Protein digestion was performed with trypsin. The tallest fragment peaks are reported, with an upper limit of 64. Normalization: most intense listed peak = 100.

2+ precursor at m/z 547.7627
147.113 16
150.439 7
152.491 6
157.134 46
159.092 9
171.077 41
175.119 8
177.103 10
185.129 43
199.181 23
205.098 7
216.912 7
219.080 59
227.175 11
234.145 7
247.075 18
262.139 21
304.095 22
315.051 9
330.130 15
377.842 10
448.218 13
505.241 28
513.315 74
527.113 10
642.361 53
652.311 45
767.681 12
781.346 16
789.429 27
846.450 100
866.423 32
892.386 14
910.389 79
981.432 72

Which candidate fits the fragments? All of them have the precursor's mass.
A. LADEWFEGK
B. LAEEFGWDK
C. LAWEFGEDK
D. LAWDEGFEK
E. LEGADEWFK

Option B, LAEEFGWDK.

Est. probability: 0.99
Annotation: y1 147.113 | y2 262.139 | y3 448.218 | y4 505.241 | y5 652.311 | y6 781.346 | y7 910.389 | y8 981.432 | b2 185.129 | y7-18 892.386 | a2 157.134 | int(FG-28) 177.103 | int(FG) 205.098 | int(AEE) 330.130 | imm(W) 159.092